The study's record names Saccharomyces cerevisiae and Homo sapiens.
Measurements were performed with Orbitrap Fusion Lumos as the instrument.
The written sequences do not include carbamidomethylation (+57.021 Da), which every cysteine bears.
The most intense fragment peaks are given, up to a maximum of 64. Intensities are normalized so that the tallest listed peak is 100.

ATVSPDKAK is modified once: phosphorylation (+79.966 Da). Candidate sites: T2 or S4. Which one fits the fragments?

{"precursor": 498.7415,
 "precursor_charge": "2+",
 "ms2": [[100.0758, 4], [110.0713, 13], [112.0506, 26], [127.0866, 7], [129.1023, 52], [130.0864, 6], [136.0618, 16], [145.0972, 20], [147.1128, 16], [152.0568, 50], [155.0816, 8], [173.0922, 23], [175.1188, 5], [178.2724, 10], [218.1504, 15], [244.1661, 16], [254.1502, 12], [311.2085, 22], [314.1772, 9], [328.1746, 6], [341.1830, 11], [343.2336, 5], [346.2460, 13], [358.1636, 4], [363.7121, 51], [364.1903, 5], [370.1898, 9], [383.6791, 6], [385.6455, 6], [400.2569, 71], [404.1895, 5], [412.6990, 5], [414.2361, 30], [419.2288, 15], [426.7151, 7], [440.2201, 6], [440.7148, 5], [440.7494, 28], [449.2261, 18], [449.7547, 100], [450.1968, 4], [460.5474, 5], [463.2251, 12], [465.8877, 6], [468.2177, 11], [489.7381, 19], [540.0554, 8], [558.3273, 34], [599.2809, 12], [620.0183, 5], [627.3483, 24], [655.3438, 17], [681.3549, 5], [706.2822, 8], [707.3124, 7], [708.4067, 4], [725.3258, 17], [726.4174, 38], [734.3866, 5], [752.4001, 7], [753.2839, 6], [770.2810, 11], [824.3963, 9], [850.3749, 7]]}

Ion evidence (b2 at 173.0922, y6 at 725.3258 and y7 at 824.3963) fits S4, not T2. Site: S4. Peptide: ATVS(ph)PDKAK.

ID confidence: very high, 99%
Peaks accounted for: 449.7547: precursor-H3PO4(2+), 129.1023: y1-H2O, 363.7121: y7-H3PO4(2+), 726.4174: y7-H3PO4, 558.3273: y5, 414.2361: y8-H3PO4(2+), 627.3483: y6-H3PO4, 173.0922: b2, 145.0972: a2, 489.7381: precursor-H2O(2+), 725.3258: y6, 147.1128: y1, 244.1661: a3, 218.1504: y2, 346.2460: y3, 254.1502: b3-H2O, 463.2251: y8(2+), 341.1830: b4-H3PO4, 824.3963: y7, 314.1772: y6-H3PO4(2+), 155.0816: b2-H2O, 707.3124: y6-H2O, 850.3749: b8, 752.4001: b8-H3PO4, 130.0864: y1-NH3, 681.3549: b7-H3PO4, 404.1895: y7-NH3(2+), 412.6990: y7(2+)